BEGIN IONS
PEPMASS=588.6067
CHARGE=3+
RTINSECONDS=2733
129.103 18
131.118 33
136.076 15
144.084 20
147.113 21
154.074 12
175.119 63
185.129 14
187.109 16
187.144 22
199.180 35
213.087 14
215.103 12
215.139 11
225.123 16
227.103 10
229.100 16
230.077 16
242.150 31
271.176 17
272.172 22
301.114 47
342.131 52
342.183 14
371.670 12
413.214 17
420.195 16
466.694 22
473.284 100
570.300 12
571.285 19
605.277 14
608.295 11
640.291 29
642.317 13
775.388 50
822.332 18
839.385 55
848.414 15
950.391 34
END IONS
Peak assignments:
175.12 → y1+
225.12 → b2-NH3+
242.15 → b2+
272.17 → y2+
342.13 → PED internal
371.67 → y6++
420.20 → y7++
605.28 → y5+
608.30 → y11-CH4SO++
640.29 → y11++
775.39 → y7-CH4SO+
839.39 → y7+
ID: LQENPEDVPHGEM(+15.99)PR
Posterior probability: 99%
Molecular formula: C73H114N22O27S; Precursor error: +2.2 ppm; Matched intensity: 38%; Bond coverage: 7 of 14; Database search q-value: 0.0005; Organism: Caenorhabditis elegans; Residues whose order the peaks leave open: L1-Q2, E3-N4, P5-V8, G11-M13

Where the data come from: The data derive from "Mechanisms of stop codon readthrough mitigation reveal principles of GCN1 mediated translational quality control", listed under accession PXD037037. The study covers Caenorhabditis elegans and Homo sapiens. Cleaved with trypsin. Peptides were fragmented with HCD and the spectra were recorded on Q Exactive HF.